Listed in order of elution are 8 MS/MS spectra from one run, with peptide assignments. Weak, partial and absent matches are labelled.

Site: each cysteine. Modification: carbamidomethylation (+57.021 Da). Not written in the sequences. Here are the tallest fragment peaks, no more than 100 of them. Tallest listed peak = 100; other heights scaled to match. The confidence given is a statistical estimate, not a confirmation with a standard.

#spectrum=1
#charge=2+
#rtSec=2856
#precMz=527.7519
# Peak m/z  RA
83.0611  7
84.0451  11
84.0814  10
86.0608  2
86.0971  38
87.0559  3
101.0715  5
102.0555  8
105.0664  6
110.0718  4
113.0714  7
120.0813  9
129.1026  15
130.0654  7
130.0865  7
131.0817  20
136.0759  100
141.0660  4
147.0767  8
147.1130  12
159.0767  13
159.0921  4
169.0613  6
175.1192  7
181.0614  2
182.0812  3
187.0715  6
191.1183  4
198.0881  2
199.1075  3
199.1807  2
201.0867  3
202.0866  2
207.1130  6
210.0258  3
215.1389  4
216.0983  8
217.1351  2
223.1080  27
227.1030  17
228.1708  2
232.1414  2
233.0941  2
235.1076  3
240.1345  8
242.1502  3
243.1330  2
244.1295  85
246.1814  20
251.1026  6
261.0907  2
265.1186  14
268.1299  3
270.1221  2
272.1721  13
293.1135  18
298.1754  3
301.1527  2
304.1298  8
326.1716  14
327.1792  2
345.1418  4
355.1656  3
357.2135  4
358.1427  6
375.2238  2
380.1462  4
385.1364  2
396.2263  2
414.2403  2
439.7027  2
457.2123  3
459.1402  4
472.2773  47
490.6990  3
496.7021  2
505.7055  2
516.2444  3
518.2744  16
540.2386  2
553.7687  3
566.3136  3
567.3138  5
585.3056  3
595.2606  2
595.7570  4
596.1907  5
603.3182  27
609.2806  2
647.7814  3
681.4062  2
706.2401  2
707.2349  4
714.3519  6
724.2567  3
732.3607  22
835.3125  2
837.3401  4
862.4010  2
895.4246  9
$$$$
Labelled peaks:
- 147.11: y1 +K
- 246.18: y2 +V
- 375.22: y3 +E
- 472.28: y4 +P
- 603.32: y5 +M
- 732.36: y6 +E
- 895.42: y7 +Y
- 159.08: b2 +AS
- 129.10: y1-H2O
- 130.09: y1-NH3
- 228.17: y2-H2O
- 357.21: y3-H2O
- 585.31: y5-H2O
- 714.35: y6-H2O
- 439.70: y7-NH3++
- 141.07: b2-H2O
- 304.13: b3-H2O
- 131.08: a2
- 326.17: int PEV
- 358.14: int EMP
- 380.15: int SYE
- 457.21: int MPEV
- 84.05: E-H2O immonium
- 84.08: K-NH3 immonium
- 102.06: E immonium
- 136.08: Y immonium
Rank 1: ASYEMPEVK as its M+1 isotope, probability 99%
Matched intensity: 45%
Protein's organism: Segatella baroniae
Order taken from the database: A1-S2

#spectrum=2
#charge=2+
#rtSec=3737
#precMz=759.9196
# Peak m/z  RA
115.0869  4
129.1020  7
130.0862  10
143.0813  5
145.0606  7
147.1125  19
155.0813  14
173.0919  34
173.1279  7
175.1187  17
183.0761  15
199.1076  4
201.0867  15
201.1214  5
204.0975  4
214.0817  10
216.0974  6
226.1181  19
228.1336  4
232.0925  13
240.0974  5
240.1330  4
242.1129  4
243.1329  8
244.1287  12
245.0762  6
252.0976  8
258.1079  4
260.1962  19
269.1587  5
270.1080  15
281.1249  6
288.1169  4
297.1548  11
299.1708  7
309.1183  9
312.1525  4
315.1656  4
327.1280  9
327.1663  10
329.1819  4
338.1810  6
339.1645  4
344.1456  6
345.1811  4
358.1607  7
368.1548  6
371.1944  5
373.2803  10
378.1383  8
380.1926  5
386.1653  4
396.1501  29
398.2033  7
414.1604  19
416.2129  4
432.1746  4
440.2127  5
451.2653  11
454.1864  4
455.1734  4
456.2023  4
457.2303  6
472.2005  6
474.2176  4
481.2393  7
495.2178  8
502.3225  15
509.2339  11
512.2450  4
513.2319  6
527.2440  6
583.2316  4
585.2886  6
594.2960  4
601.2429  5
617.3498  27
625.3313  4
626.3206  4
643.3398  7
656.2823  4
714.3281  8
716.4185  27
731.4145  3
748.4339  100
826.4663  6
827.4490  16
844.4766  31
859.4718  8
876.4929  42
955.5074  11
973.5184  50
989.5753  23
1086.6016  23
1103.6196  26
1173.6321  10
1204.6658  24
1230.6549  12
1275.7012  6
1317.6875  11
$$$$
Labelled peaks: none made
Rank 1: no peptide assigned

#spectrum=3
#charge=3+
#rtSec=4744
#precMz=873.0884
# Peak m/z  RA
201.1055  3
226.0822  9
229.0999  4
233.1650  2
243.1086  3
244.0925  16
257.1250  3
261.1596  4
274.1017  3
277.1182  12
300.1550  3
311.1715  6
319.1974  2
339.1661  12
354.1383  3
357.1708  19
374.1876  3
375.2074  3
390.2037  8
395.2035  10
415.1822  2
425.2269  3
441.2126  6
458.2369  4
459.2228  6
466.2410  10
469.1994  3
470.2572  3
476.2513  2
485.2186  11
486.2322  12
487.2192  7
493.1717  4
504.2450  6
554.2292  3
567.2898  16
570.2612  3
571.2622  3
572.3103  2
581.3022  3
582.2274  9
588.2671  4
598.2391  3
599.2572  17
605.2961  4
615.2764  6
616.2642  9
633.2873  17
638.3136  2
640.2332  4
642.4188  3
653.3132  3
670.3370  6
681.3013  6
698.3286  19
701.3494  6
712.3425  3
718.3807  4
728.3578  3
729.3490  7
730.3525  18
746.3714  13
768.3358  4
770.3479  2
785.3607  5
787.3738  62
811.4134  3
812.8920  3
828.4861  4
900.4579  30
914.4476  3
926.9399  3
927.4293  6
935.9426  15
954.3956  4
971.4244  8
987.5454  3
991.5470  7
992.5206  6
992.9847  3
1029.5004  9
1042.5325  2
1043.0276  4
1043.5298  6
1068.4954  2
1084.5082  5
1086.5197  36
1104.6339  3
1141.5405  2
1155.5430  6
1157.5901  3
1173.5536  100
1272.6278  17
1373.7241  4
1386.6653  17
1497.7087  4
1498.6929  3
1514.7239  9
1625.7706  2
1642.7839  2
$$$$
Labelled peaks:
- 395.20: y3 +GYR
- 466.24: y4 +A
- 567.29: y5 +T
- 730.35: y6 +Y
- 787.37: y7 +G
- 900.46: y8 +L
- 1029.50: y9 +E
- 1086.52: y10 +G
- 1173.55: y11 +S
- 1272.63: y12 +V
- 1386.67: y13 +N
- 1514.72: y14 +Q
- 1642.78: y15 +Q
- 935.94: y17++ +PM
- 244.09: b2 +EN
- 504.25: b4 +LF
- 633.29: b5 +E
- 746.37: b6 +I
- 712.34: y6-H2O
- 770.35: y7-NH3
- 1155.54: y11-H2O
- 1497.71: y14-NH3
- 812.89: y15-H2O++
- 926.94: y17-H2O++
- 927.43: y17-NH3++
- 226.08: b2-H2O
- 339.17: b3-H2O
- 486.23: b4-H2O
- 487.22: b4-NH3
- 615.28: b5-H2O
- 616.26: b5-NH3
- 728.36: b6-H2O
- 729.35: b6-NH3
- 1084.51: b9-H2O
- 476.25: a4
- 605.30: a5
- 718.38: a6
- 201.11: int PM-CO
- 229.10: int PM
- 233.17: int LF-CO
- 243.11: int QN
- 257.13: int QQ
- 261.16: int LF
- 274.10: int SGE
- 277.12: int FE
- 300.16: int GEL
- 390.20: int LFE
- 485.22: int PMQQ
- 599.26: int PMQQN
- 698.33: int PMQQNV
Rank 1: ENLFEIPMQQNVSGELGYTAGYR as its M+1 isotope, probability 99%
Matched intensity: 74%
Protein's organism: Segatella baroniae
Order taken from the database: E1-N2, L3-F4, P7-M8, G21-R23

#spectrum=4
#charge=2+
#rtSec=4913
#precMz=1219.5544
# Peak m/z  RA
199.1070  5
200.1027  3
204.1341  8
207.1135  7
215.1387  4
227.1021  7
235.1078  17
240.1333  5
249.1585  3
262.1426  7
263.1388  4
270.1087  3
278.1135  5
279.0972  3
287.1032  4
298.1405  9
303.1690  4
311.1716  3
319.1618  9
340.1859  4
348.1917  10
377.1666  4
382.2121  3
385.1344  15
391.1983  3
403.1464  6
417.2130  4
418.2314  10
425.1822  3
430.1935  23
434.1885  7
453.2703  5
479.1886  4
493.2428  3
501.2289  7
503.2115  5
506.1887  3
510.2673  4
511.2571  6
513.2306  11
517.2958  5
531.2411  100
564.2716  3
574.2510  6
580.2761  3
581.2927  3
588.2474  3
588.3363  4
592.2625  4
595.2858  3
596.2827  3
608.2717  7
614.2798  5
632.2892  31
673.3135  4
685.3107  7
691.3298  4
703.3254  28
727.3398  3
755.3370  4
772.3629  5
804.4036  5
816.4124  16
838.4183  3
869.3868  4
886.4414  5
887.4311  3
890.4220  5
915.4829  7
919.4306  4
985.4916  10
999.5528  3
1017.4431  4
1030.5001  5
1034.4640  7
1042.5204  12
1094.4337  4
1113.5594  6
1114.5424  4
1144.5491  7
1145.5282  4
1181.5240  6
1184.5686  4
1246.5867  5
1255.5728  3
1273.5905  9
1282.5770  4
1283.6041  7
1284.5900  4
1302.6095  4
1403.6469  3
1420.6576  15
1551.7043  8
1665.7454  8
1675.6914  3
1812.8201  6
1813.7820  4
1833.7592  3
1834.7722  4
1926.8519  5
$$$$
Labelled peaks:
- 262.14: y2 +DK
- 377.17: y3 +D
- 434.19: y4 +G
- 531.24: y5 +P
- 632.29: y6 +T
- 703.33: y7 +A
- 816.41: y8 +I
- 915.48: y9 +V
- 1030.50: y10 +D
- 1144.55: y11 +N
- 1273.59: y12 +E
- 1420.66: y13 +F
- 1551.70: y14 +M
- 1665.75: y15 +N
- 1812.82: y16 +F
- 1926.85: y17 +N
- 235.11: b2 +YA
- 348.19: b3 +L
- 511.26: b4 +Y
- 772.36: b6 +NF
- 1017.44: b8 +NM
- 513.23: y5-H2O
- 614.28: y6-H2O
- 685.31: y7-H2O
- 1255.57: y12-H2O
- 1403.65: y13-NH3
- 493.24: b4-H2O
- 608.27: b5-NH3
- 755.34: b6-NH3
- 869.39: b7-NH3
- 207.11: a2
- 199.11: int TP
- 270.11: int PGD
- 278.11: int YN
- 385.13: int PGDD
- 391.20: int LYN
- 425.18: int YNF
- 506.19: int FEND
Rank 1: YALYNFNMFENDVIATPGDDK as its M+1 isotope, probability 99%
Matched intensity: 56%
Protein's organism: Segatella baroniae
Order taken from the database: Y1-A2, D20-K21

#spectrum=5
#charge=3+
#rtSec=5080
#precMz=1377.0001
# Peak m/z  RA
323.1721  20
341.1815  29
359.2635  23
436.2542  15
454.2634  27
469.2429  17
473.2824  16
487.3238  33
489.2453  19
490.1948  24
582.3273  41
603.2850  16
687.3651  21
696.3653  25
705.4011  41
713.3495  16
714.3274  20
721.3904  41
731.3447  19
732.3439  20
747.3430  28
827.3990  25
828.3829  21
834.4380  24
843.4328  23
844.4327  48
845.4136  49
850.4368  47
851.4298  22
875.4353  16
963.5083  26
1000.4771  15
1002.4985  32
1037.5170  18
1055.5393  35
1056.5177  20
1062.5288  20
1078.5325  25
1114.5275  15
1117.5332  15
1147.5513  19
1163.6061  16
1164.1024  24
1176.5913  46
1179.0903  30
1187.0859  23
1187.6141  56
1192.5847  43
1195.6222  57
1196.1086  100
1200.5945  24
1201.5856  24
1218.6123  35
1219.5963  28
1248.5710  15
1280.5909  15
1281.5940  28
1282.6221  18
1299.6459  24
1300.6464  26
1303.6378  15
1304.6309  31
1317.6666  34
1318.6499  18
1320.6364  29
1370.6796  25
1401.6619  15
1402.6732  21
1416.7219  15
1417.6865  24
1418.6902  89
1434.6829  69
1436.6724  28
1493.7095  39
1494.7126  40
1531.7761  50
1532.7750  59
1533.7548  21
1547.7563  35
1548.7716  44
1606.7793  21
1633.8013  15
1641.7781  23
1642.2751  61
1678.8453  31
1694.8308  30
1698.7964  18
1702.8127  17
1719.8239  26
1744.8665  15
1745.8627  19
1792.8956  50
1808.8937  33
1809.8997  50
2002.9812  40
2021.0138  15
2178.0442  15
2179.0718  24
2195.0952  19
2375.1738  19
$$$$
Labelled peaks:
- 1493.71: y13
- 1606.78: y14 +L
- 1792.90: y16 +AD
- 2002.98: y18 +PL
- 1300.65: y23++
- 1642.28: y29++
- 1698.80: y30++ +I
- 490.19: b4
- 603.29: b5 +I
- 731.34: b6 +Q
- 844.43: b7 +I
- 827.40: b7-NH3
- 1037.52: b9-NH3
- 1370.68: prec-NH3+++
- 732.34: b6 isotope
- 1494.71: y13 isotope
Rank 1: NM[Oxidation]LDIQIPLDNN[Deamidated]ETYGYLPLADLPEAEYNAEKDVTK as its M+2 isotope, probability 30%; or NM[Oxidation]LDIQIPLDN[Deamidated]NETYGYLPLADLPEAEYNAEKDVTK as its M+2 isotope, probability 30%; or NM[Oxidation]LDIQIPLDNNETYGYLPLADLPEAEYNAEKDVTK as its M+3 isotope, probability 30%
Protein's organism: Segatella baroniae

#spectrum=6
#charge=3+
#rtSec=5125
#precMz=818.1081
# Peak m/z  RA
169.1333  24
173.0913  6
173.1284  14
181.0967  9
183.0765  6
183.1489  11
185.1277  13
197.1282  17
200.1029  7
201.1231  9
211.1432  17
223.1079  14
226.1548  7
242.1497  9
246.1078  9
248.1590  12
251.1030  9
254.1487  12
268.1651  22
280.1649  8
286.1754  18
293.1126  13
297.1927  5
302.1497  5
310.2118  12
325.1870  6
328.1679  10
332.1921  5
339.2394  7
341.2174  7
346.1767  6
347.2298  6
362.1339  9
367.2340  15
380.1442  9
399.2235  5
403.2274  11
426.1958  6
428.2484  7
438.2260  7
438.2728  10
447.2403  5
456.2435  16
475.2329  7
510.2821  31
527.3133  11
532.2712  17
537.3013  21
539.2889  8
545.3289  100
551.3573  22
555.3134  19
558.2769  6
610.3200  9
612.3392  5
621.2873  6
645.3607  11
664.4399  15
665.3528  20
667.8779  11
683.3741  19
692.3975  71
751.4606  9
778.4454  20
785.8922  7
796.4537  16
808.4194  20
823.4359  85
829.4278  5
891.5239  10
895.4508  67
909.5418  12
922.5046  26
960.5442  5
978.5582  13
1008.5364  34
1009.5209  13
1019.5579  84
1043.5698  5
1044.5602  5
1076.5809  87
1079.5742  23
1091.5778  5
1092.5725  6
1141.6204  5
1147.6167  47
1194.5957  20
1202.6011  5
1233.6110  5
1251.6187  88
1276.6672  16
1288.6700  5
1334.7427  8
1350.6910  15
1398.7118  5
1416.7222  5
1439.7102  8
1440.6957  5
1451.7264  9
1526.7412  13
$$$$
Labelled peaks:
- 248.16: y2 +TK
- 347.23: y3 +V
- 545.33: y5 +PT
- 692.40: y6 +F
- 823.44: y7 +M
- 922.50: y8 +V
- 1092.57: y10 +GP[Oxidation]
- 246.11: b3 +SGT
- 456.24: b5 +PL
- 555.31: b6 +V
- 612.34: b7 +G
- 683.37: b8 +A
- 796.45: b9 +I
- 909.54: b10 +I
- 1288.67: b13 +SYE
- 1416.72: b15 +AG
- 527.31: y5-H2O
- 537.30: b6-H2O
- 665.35: b8-H2O
- 778.45: b9-H2O
- 891.52: b10-H2O
- 978.56: b11-H2O
- 1141.62: b12-H2O
- 1398.71: b15-H2O
- 428.25: a5
- 242.15: int GAI
- 310.21: int PLV
- 341.22: int LVGA
- 346.18: int FPT
- 362.13: int SYE-H2O
- 367.23: int PLVG
- 380.14: int SYE
- 399.22: int PTVT
- 438.27: int PLVGA
- 475.23: int VMFP
- 551.36: int PLVGAI
Rank 1: SGTPLVGAIISYEAGP[Oxidation]VMFPTVTK as its M+1 isotope, probability 85%
Matched intensity: 38%
Protein's organism: Segatella baroniae
Order taken from the database: S1-T3, P4-L5, S11-E13, P20-T21, T23-K24

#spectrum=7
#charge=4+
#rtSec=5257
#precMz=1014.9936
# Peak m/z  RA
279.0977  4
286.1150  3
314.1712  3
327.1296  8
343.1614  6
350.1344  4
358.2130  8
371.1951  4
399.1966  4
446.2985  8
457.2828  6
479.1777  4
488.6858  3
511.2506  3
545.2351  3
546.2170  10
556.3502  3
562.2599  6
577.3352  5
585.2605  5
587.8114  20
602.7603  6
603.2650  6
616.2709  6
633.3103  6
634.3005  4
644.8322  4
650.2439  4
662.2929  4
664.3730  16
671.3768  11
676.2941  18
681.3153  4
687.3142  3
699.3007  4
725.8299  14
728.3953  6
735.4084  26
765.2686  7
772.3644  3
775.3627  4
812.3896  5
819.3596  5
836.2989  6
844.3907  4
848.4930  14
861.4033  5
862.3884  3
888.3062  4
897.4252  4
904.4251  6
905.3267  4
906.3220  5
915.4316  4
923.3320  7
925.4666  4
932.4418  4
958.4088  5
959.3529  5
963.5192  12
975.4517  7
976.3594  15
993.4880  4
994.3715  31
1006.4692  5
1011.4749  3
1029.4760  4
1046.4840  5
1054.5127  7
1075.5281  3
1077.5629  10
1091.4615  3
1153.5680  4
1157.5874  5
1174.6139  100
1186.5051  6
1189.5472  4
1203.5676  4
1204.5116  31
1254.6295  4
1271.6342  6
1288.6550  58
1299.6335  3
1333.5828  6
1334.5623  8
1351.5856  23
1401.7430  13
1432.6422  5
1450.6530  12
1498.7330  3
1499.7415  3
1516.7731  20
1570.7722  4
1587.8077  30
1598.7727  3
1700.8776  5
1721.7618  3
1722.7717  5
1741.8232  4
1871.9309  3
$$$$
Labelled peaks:
- 446.30: y4
- 577.34: y5 +M
- 664.37: y6 +S
- 735.41: y7 +A
- 848.49: y8 +I
- 963.52: y9 +D
- 1077.56: y10 +N
- 1174.61: y11 +P
- 587.81: y11++
- 1288.66: y12 +N
- 644.83: y12++
- 1401.74: y13 +I
- 1516.77: y14 +D
- 1587.81: y15 +A
- 1700.88: y16 +I
- 279.10: b2 +YD
- 350.13: b3 +A
- 479.18: b4 +E
- 650.24: b6 +GN
- 765.27: b7 +D
- 836.30: b8 +A
- 923.33: b9 +S
- 994.37: b10 +A
- 1157.59: y11-NH3
- 1271.63: y12-NH3
- 1499.74: y14-NH3
- 1570.77: y15-NH3
- 905.33: b9-H2O
- 906.32: b9-NH3
- 976.36: b10-H2O
- 286.12: int NGN
- 314.17: int VVD
- 327.13: int PND
- 343.16: int DIN
- 371.20: int VVDG
- 399.20: int NGNI
- 511.25: int PNDIA
Rank 1: YDAEGNDASAP[Oxidation]LFVVDGVAYNGNIADINPNDIASMSVLK as its M+1 isotope, probability 90%
Matched intensity: 56%
Protein's organism: Segatella baroniae
Order taken from the database: Y1-D2, G5-N6, P11-N23, S36-K39

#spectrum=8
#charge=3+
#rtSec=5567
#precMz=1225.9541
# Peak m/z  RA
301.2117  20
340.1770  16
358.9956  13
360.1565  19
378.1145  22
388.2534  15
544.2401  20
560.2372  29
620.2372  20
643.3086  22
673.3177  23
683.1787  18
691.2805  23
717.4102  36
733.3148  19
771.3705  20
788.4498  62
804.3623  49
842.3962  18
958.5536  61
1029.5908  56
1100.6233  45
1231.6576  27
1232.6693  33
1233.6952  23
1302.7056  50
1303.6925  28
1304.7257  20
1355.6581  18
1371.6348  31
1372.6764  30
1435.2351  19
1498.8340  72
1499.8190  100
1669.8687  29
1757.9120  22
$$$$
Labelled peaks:
- 388.25: y3 +QLK
- 717.41: y6 +TLD
- 788.45: y7 +A
- 958.55: y9 +GI
- 1029.59: y10 +A
- 1100.62: y11 +A
- 1231.66: y12 +M
- 1302.71: y13 +A
- 1498.83: y15 +PV
- 1669.87: y17 +GN
- 1435.24: y29++
- 620.24: b5
- 733.31: b6 +L
- 804.36: b7 +A
- 360.16: int IMD
- 378.11: int MDM
- 643.31: int PEGPVY
- 1232.67: y12 isotope
Rank 1: EIMDMLAPEGPVYQAGTLSGNPVAMAAGIATLDQLK as its M+3 isotope, probability 90%
Matched intensity: 58%
Protein's organism: Segatella baroniae
Order taken from the database: E1-M5, P8-S19, G20-N21, P22-V23, G28-I29, T31-D33, Q34-K36

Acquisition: Sample source (organism): Segatella baroniae B14. Prevotella bryantii B14 was grown anaerobically with or without monensin (ethanol vehicle control) and sampled over 72 h for label-free proteomics. The design compares monensin-treated and control cultures across time points, with triplicate cultures. Digestion of the proteins employed trypsin. MS/MS on Q Exactive HF, fragmentation by HCD.